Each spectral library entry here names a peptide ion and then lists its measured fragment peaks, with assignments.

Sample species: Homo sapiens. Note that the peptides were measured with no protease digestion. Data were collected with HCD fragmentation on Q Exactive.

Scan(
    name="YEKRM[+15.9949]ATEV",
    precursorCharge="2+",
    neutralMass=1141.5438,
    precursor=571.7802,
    mass_to_charge=np.array([84.0449,84.0814,86.0970,101.0715,102.0553,104.0712,110.0715,115.0866,116.0705,118.0866,122.0815,129.0933,129.1024,136.0757,136.0862,155.0813,166.0533,173.0924,183.1128,187.0711,187.1073,189.0865,201.0870,203.1030,215.1385,229.1180,231.0976,240.0960,240.1344,243.1348,244.0931,247.1288,265.1181,293.1131,300.1547,358.1786,384.1936,393.7265,398.1929,407.7149,410.2006,416.7159,425.7255,428.7055,434.7189,439.7112,448.7168,451.2705,458.2433,458.7379,467.2436,472.2325,472.7256,480.2260,481.2416,489.2377,490.2445,491.2390,495.2304,499.2433,504.2354,504.7305,508.7587,513.2392,516.7781,521.7663,522.2458,530.7759,539.7801,548.7738,549.2838,549.7703,553.7719,554.2574,555.2433,559.3069,562.7733,564.2855,577.3067,604.3203,658.3482,669.3658,722.3486,731.3765,733.3626,786.4464,795.3737,832.4268,850.4453,851.4343,862.3954,868.4347,878.4146,896.4246,915.4855,942.3810,961.4681,979.4817,1025.4669,1043.4791]),
    intensity=np.array([106,242,160,84,93,132,151,17,17,89,71,16,382,496,18,22,20,95,59,20,25,20,94,21,19,267,121,18,76,22,17,24,270,208,57,18,23,100,17,20,125,83,230,18,44,58,106,16,43,21,50,70,18,17,202,18,182,23,25,90,131,65,17,306,70,45,232,98,999,67,48,25,20,51,17,18,194,67,20,55,41,53,55,46,102,105,58,45,118,39,17,16,59,71,22,18,67,62,23,22]),
    annotation=["imm. E-H2O","imm. K-NH3","","","imm. E","","","","","y1","","","","imm. Y","","internal AT-H2O","","internal AT","","","","","","internal TE-CO","","y2-H2O","internal TE","","","","","y2","a2","b2","","","","y7-CH4SO^2","b6^2","","","y7-H2O^2","y7^2","","","b7-H2O^2","b7^2","","y8-CH4SO^2","","","","","","y8-H2O^2","","y8^2","","","","b8-H2O^2","b8-NH3^2","","b8^2","","","","","p-CH4SO^2","","","","","","","","p-H2O^2","","b4","","y6-CH4SO","","y6","b6-CH4SO","","y7-CH4SO","b6","y7-H2O","y7","","","a7","b7-H2O","b7","y8-CH4SO","","y8-H2O","y8","b8",""]
)
Estimated probability: 99%

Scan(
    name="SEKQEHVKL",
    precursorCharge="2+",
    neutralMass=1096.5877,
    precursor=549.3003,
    mass_to_charge=np.array([84.0449,84.0814,86.0970,101.0714,101.1077,102.0554,104.0711,110.0716,120.0808,122.0814,126.0554,129.0661,129.1023,130.0501,132.1024,136.0759,145.0612,147.0769,147.1126,154.0501,155.0820,156.0766,159.0766,166.0532,171.0765,173.0919,187.0721,189.0871,198.0259,199.0719,201.0871,217.0820,226.1547,228.1707,237.1356,240.1339,243.1707,244.1648,260.1968,267.1079,285.1204,345.1776,355.2004,359.2655,366.1788,370.1724,371.2413,375.7166,395.1677,405.7098,419.7090,432.2572,432.7537,441.2638,448.7362,455.2256,470.2032,473.2380,475.2457,483.7540,492.7596,494.2333,496.3238,496.7833,505.7867,514.2630,516.7756,522.2868,522.7811,523.2709,531.2856,539.7712,540.3003,540.7911,584.3085,602.2810,605.3075,611.2562,622.3318,625.3668,674.2789,711.3480,726.3381,729.3206,735.4166,736.4001,739.3361,750.4329,753.4235,761.3297,810.4168,820.3936,821.3795,838.4048,840.4212,848.3622,854.4020,881.5217,882.5130,931.4433]),
    intensity=np.array([94,250,117,64,18,62,84,190,78,46,23,32,999,21,26,42,23,25,38,25,26,49,24,120,36,69,25,170,20,13,50,142,20,62,24,38,45,74,436,24,47,22,24,90,29,72,33,65,26,36,46,23,39,245,22,30,29,59,22,375,163,21,72,23,41,121,26,26,22,26,30,27,117,114,72,35,29,21,133,59,39,33,51,29,27,36,169,38,124,28,61,24,40,390,25,29,60,130,40,24]),
    annotation=["imm. E-H2O","imm. K-NH3","imm. L/I","imm. Q","imm. K","imm. E","","imm. H","","","","","","","y1","","","","","","","","","","","","","a2","","b2-H2O","","b2","","internal VK","internal HV","","y2-NH3","","y2","internal EH","","b3","","y3","internal EHV","b6^2","","","internal QEH","","b7^2","y7-H2O^2","y7-NH3^2","y7^2","","b4-H2O","","b4","b8-NH3^2","b8^2","","internal QEHV","y4","y8-H2O^2","y8^2","","","","","","","","p-H2O^2","p-NH3^2","","b5","","","","y5","","","","","y6-H2O","y6-NH3","b6","","y6","","","b7-H2O","b7-NH3","b7","","","","y7","",""]
)
Estimated probability: 99%